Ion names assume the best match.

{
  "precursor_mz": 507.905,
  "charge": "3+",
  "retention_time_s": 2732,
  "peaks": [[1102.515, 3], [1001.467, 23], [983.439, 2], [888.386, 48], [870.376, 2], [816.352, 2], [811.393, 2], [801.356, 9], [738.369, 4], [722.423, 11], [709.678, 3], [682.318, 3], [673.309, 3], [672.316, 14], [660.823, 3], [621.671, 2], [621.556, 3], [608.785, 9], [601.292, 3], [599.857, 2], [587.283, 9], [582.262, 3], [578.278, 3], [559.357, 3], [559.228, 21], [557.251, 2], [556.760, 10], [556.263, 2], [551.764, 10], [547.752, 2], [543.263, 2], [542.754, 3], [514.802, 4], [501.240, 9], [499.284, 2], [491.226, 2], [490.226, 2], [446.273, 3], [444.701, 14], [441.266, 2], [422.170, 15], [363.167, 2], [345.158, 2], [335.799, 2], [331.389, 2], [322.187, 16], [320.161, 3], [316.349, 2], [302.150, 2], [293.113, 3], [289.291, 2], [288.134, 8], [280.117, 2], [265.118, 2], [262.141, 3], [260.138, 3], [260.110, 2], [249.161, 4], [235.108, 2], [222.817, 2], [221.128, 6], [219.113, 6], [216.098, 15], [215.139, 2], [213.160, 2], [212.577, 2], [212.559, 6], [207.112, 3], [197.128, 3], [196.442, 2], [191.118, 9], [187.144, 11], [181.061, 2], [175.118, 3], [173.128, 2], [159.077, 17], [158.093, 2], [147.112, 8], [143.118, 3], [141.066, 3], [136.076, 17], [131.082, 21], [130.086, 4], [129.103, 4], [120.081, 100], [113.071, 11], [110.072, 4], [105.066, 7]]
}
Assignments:
m/z 147.112: y1
m/z 262.141: y2
m/z 422.170: y3
m/z 559.228: y4
m/z 280.117: y4(2+)
m/z 672.316: y5
m/z 801.356: y6
m/z 888.386: y7
m/z 444.701: y7(2+)
m/z 1001.467: y8
m/z 501.240: y8(2+)
m/z 608.785: y10(2+)
m/z 682.318: y11(2+)
m/z 159.077: b2
m/z 129.103: y1-H2O
m/z 130.086: y1-NH3
m/z 870.376: y7-H2O
m/z 556.263: y9-H2O(2+)
m/z 556.760: y9-NH3(2+)
m/z 673.309: y11-H2O(2+)
m/z 141.066: b2-H2O
m/z 288.134: b3-H2O
m/z 131.082: a2
m/z 207.112: internal FS-CO
m/z 216.098: internal SQ
m/z 235.108: internal FS
m/z 345.158: internal FSQ-H2O
m/z 363.167: internal FSQ
m/z 110.072: immonium H
m/z 120.081: immonium F
Best candidate: GTFSQLSELHC(+57.02)DK
Probability: 0.90
PTMs: carbamidomethylation on C11 | Molecular formula: C64H100N18O23S | Explained intensity: 62% | Neutral mass: 1520.693 Da | Order not fixed by the main ion series: G1-T2, S4-Q5

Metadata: Species: Homo sapiens. Experimental condition: material: lung tissue; clinical group: adjacent non-malignant lung tissue; method: nanoLC-MS/MS, Q Exactive Plus, data-dependent, label-free. The proteins had been digested by trypsin. The spectra were recorded with HCD fragmentation.